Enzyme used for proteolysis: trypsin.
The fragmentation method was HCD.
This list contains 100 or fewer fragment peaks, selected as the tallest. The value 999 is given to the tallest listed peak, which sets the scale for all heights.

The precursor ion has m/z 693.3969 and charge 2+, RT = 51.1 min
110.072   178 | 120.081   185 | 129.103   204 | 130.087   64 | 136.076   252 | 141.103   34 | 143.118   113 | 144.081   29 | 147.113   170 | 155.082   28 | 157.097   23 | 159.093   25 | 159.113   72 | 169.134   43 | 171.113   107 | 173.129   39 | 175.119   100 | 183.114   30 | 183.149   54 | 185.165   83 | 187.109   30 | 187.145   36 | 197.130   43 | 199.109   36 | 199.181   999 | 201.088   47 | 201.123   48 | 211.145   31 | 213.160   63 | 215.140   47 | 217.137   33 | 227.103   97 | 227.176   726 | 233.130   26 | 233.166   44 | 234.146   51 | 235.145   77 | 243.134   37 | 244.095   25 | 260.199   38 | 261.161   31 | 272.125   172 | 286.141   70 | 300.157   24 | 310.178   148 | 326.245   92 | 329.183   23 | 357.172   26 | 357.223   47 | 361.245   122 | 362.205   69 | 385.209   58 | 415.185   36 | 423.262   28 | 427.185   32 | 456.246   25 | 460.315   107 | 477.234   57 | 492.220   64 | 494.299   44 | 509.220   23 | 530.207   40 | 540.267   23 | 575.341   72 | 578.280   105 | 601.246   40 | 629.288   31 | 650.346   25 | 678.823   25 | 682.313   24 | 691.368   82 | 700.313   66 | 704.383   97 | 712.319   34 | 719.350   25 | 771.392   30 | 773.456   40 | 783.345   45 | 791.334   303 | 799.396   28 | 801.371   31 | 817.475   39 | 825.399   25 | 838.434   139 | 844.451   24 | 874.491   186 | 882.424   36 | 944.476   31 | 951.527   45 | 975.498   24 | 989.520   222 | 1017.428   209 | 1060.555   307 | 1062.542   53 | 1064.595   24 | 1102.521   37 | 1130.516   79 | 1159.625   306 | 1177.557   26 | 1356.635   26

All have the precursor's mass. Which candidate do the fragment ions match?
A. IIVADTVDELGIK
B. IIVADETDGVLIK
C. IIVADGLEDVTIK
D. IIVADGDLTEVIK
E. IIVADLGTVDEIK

Answer C: IIVADGLEDVTIK.

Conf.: 99%
Matched peaks:
  129.103 y1-18
  130.087 y1-17
  143.118 int VA-28
  147.113 y1
  171.113 int VA
  173.129 int VT-28
  183.114 int VT-18
  185.165 int IV-28
  187.145 int TI-28
  197.130 int TI-18
  199.181 a2
  201.123 int VT
  213.160 int IV
  215.140 int TI
  227.176 b2
  243.134 int LE
  244.095 int ADG
  260.199 y2
  286.141 int VAD
  300.157 int GLE
  326.245 b3
  361.245 y3
  415.185 int DGLE
  460.315 y4
  494.299 b5-18
  575.341 y5
  704.383 y6
  817.475 y7
  874.491 y8
  989.520 y9
  1060.555 y10
  1159.625 y11